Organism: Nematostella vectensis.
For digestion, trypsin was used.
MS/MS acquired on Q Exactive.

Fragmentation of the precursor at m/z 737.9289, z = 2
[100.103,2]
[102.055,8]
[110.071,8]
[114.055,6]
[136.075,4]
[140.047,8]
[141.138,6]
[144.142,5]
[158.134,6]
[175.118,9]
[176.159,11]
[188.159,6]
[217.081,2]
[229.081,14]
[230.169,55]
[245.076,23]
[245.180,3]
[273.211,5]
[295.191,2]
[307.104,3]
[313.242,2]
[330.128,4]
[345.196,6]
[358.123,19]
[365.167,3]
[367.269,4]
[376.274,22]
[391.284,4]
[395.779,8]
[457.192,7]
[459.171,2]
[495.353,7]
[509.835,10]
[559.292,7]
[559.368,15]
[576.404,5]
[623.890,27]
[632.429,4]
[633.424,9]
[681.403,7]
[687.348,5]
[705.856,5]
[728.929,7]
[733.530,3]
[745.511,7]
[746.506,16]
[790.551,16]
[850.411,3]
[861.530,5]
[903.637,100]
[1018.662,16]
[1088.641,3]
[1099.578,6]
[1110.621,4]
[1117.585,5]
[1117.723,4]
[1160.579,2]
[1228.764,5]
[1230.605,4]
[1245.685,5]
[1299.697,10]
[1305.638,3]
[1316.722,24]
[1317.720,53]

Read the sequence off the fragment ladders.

Neutral precursor mass: 1473.843 Da, from m/z 737.9289 at charge 2+.

Here is the y series, read from the C-terminus and starting from water plus a proton (19.018):
y1 376.274: +357.256 = K(+229.16)
y2 733.530: +357.256 = K(+229.16)
y3 790.551: +57.021 = G
y4 903.637: +113.086 = L/I
y5 1018.662: +115.025 = D
y6 1117.723: +99.061 = V
MH+ minus the last y ion: 357.13 = residues not identified by this step

b ions, from the N-terminus, starting at a proton (1.007):
b1 114.055: +113.048 = A with the terminal +42.01
b2 229.081: +115.026 = D
b3 358.123: +129.042 = E
b4 457.192: +99.069 = V
b(n) 1099.578: +642.386 = residues not identified by this step
(MH+ - H2O) less the final b ion: 357.26 = K(+229.16)

The spectrum is assigned to [Acetyl]-ADEVDLGK[TMT6plex]K[TMT6plex], calculated mass 1473.844 Da. These steps cannot tell L from I.

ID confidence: 99%
Fragment ions: 376.274 -> y1; 733.530 -> y2; 790.551 -> y3; 903.637 -> y4; 1018.662 -> y5; 509.835 -> y5^2; 1117.723 -> y6; 559.368 -> y6^2; 623.890 -> y7^2; 681.403 -> y8^2; 114.055 -> b1; 229.081 -> b2; 358.123 -> b3; 457.192 -> b4; 1099.578 -> b8; 1228.764 -> y7-H2O; 330.128 -> a3; 217.081 -> int DE-CO; 245.076 -> int DE; 459.171 -> int DEVD; 102.055 -> E immonium; 230.169 -> whole tag